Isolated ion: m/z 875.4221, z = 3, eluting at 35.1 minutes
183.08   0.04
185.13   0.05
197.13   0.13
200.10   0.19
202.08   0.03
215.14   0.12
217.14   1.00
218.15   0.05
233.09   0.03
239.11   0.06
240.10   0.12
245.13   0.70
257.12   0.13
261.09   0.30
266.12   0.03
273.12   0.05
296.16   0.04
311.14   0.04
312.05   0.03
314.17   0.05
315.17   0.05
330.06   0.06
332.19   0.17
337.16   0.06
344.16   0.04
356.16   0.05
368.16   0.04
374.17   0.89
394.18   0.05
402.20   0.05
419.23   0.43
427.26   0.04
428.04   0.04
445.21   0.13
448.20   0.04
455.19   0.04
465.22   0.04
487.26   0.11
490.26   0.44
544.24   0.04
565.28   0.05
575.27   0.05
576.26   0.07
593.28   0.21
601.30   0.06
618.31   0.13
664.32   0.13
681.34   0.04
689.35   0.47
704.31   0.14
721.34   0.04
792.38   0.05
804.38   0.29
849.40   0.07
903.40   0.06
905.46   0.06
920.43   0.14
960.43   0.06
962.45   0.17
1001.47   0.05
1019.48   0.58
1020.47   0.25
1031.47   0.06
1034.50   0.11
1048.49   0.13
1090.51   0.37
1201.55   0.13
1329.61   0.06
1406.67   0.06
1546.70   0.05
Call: LMEIAQQQHAQQQAGSADAQASNAK
Probability: 0.99
Modified residues: none | Calculated monoisotopic mass: 2623.2409 Da | Precursor error: +1.4 ppm | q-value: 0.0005 | Protein's organism: Klebsiella pneumoniae | Measured neutral mass: 2623.244 Da
Annotated peaks:
a(2)+: 217.14
b(3)+: 374.17
b(2)+: 245.13
y(11)+: 1019.48
y(7)+: 689.35
y(5)+: 490.26
y(4)+: 419.23
y(12)+: 1090.51
int. ME: 261.09
y(8)+: 804.38
int. AQ: 200.10
y(10)+: 962.45
y(3)+: 332.19
y(6)+: 618.31
int. MEIA: 445.21
int. QQ: 257.12
y(13)-NH3+: 1201.55
b(4)+: 487.26
y(14)-NH3+: 1329.61
b(12)+: 1406.67
int. QHA: 337.16
y(6)-NH3+: 601.30
y(2)+: 218.15
int. ASN: 273.12
y(11)-H2O+: 1001.47
int. IA: 185.13
y(3)-NH3+: 315.17
b(3)-H2O+: 356.16
y(8)-NH3++: 394.18
y(4)-NH3+: 402.20
int. EIA: 314.17
int. QQHA: 465.22
int. QAGS: 344.16
int. EIA-H2O: 296.16
int. ME-CO: 233.09
int. QH: 266.12
int. SN: 202.08

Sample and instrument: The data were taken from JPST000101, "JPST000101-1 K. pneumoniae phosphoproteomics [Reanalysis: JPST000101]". Origin (species): Klebsiella pneumoniae. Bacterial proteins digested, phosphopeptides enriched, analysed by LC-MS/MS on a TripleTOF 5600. Experimental condition: extract: phosphopeptide enrichment. Cleavage enzyme: trypsin. For these measurements the instrument was TripleTOF 5600.